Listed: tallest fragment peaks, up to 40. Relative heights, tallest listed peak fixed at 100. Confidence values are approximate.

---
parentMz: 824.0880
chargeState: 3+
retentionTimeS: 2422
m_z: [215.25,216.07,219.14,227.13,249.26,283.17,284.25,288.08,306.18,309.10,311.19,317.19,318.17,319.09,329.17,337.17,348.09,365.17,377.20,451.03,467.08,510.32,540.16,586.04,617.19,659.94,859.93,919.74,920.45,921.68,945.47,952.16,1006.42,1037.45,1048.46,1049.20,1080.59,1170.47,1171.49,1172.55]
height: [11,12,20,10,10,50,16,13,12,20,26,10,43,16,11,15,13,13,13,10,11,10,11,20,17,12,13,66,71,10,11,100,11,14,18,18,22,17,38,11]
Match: YFTGVPSPVKRPEDTDM(+15.99)VIFR
Confidence in the match: 0.60
Competing matches: nothing close
Precursor neutral mass: 2469.242 Da
Assignments: {"283.17": "a(2)", "311.19": "b(2)", "617.19": "b(11)^2+", "859.93": "y(14)^2+", "920.45": "a(9)", "952.16": "y(16)^2+", "1080.59": "y(19)^2+"}

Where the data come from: Source organism: Bacillus subtilis subsp. subtilis NCIB 3610 = ATCC 6051 = DSM 10. Sample details: strain: NCIB 3610; material: pellicle biofilm cells; time: 28 h. Peptides were generated by digestion with trypsin. Frag. method: HCD. MS2 resolution: low (0.5 m/z tolerance).